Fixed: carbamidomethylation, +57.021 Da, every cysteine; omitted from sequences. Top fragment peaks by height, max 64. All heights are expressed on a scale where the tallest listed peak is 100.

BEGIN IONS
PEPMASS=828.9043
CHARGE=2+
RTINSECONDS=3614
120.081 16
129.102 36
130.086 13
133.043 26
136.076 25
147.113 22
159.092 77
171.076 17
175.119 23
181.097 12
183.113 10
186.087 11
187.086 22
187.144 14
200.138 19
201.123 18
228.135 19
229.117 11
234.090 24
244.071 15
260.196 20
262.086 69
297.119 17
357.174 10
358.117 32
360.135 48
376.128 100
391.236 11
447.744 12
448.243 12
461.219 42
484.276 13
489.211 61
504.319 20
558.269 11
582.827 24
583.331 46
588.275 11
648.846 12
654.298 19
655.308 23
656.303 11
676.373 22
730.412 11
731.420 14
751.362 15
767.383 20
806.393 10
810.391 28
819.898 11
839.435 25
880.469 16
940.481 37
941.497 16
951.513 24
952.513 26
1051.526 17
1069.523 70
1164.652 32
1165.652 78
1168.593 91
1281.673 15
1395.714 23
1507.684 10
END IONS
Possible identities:
* CTNIVETYGDLMIK, very strong
Modifications: only the fixed ones
Elemental formula: C71H117N17O24S2
Monoisotopic mass: 1655.7899 Da
Error: +2.5 ppm
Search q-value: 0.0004
From protein: Pulmonary surfactant-associated protein B (PSYICH_LOCUS5570, A0A9P0CT77)
Precursor neutral mass: 1655.794 Da
What each peak is:
376.128,b3+
1168.593,y10+
1069.523,y9+
262.086,b2+
489.211,b4+
461.219,a4+
940.481,y8+
129.102,y1-H2O+
358.117,b3-H2O+
133.043,a1+
136.076,Y immonium
839.435,y7+
234.090,a2+
1395.714,y12+
676.373,y6+
147.113,y1+
504.319,y4+
260.196,y2+
200.138,internal-NI-CO
228.135,internal-NI
201.123,internal-VE-CO
1281.673,y11+
244.071,b2-H2O+
130.086,y1-NH3+
819.898,precursor-H2O++
588.275,b5+
229.117,internal-VE
391.236,y3+

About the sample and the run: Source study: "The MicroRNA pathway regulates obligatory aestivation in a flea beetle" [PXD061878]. The sample is from Psylliodes chrysocephalus. Protein cleavage by trypsin. Precursors were fragmented using HCD; instrument: Q Exactive.